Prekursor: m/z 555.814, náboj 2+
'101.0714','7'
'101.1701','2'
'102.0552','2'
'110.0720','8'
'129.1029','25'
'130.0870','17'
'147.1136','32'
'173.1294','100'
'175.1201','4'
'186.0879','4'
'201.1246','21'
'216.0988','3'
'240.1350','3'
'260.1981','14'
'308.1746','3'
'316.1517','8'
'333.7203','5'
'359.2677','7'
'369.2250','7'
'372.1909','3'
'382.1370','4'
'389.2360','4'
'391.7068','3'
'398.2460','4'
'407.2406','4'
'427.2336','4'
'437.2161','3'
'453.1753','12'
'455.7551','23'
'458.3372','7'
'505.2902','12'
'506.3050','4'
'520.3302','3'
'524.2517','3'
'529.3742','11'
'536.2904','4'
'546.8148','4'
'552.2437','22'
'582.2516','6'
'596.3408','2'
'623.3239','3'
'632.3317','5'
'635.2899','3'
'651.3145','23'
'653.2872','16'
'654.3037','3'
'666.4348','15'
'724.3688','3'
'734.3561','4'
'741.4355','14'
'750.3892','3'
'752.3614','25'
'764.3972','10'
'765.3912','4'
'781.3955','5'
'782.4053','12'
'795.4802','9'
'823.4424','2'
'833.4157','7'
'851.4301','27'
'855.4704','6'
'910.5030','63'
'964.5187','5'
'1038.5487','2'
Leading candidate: TVDEHAVVIK
Estimated confidence: 0.99
Modified residues: none; Formula: C49H83N13O16; Intensity explained: 75%; Backbone bonds with an ion: 9 of 9; Organism: Acididesulfobacillus acetoxydans; Order taken from the database: none
Interpreted peaks: 102.0552 imm. E, 110.0720 imm. H, 129.1029 y1-H2O, 130.0870 y1-NH3, 147.1136 y1, 173.1294 a2, 201.1246 b2, 260.1981 y2, 308.1746 HAV internal, 316.1517 b3, 333.7203 y6^2, 359.2677 y3, 382.1370 DEH internal, 389.2360 y7-H2O^2, 398.2460 y7^2, 407.2406 HAVV internal, 437.2161 EHAV internal, 453.1753 DEHA internal, 455.7551 y8^2, 458.3372 y4, 505.2902 y9^2, 529.3742 y5, 546.8148 prec-H2O^2, 582.2516 b5, 653.2872 b6, 666.4348 y6, 724.3688 a7, 734.3561 b7-H2O, 752.3614 b7, 795.4802 y7, 833.4157 b8-H2O, 851.4301 b8, 910.5030 y8, 964.5187 b9

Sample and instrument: The analysed material came from Acididesulfobacillus acetoxydans. Sample conditions: strain: DSM 29876; material: cells; medium: anoxic basal medium with glycerol and yeast extract; time: mid-exponential phase; treatment: nitrate as electron acceptor (20 mM nitrate). Peptides were produced with trypsin as the protease. Spectra were acquired by HCD fragmentation; the instrument was Orbitrap Exploris 480.